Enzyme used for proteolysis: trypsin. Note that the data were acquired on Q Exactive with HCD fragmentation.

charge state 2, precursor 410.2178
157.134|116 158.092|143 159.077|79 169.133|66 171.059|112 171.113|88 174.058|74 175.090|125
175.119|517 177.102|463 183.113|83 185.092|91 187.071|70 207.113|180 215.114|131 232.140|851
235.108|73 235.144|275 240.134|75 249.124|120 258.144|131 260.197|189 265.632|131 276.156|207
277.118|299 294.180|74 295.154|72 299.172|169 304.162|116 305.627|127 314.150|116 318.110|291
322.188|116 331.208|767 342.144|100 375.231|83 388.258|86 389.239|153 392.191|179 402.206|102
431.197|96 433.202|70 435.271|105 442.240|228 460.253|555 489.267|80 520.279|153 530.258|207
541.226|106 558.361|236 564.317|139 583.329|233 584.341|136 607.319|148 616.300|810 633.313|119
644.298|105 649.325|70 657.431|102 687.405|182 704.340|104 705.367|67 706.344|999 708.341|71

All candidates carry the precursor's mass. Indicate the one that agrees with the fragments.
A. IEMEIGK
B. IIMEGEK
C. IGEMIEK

Best fit: C

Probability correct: 0.99
Assignments:
276.156 y2
389.239 y3
520.279 y4
649.325 y5
706.344 y6
171.113 b2
431.197 b4
258.144 y2-H2O